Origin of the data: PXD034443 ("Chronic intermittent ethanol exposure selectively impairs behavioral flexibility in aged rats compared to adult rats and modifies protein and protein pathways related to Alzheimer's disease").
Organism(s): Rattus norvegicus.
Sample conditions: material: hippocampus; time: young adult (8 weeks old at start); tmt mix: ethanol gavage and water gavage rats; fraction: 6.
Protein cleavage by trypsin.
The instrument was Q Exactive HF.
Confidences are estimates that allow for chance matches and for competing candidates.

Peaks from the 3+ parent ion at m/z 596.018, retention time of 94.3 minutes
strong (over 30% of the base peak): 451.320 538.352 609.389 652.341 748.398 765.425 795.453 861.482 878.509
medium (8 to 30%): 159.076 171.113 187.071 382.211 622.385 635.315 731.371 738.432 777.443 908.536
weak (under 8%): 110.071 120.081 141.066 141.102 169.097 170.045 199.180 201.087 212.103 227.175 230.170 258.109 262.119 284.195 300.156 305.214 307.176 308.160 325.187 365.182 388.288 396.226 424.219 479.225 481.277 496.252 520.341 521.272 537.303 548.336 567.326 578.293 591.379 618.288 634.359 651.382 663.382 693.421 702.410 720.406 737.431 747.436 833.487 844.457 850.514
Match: NPLGNVGLLIGEASK(+304.21)
Probability: 99%
Molecular formula: C73[13C]7H137N19[15N]2O24 | Monoisotopic mass: 1785.0321 Da | Intensity explained: 85% | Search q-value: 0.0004 | Source protein: Very long-chain specific acyl-CoA dehydrogenase, mitochondrial (Acadvl, P45953) | Position in protein: 493-507 | Stretches of unproven order: N1-P2, V6-G7
Fragment ions:
141.066	int AS-H2O
159.076	int AS
171.113	int LG
187.071	int GE
199.180	int LL-CO
201.087	int EA
212.103	b2
227.175	int LL
258.109	int GEA
284.195	int GLL
300.156	int IGE
305.214	cleaved tag
307.176	b3-H2O
308.160	b3-NH3
325.187	b3
365.182	b4-NH3
382.211	b4
451.320	y1
479.225	b5-NH3
481.277	int PLGNV
496.252	b5
520.341	y2-H2O
538.352	y2
578.293	b6-NH3
591.379	y3-H2O
609.389	y3
635.315	b7-NH3
652.341	b7
737.431	a8
738.432	y4
748.398	b8-NH3
765.425	b8
777.443	y5-H2O
795.453	y5
850.514	a9
861.482	b9-NH3
878.509	b9
908.536	y6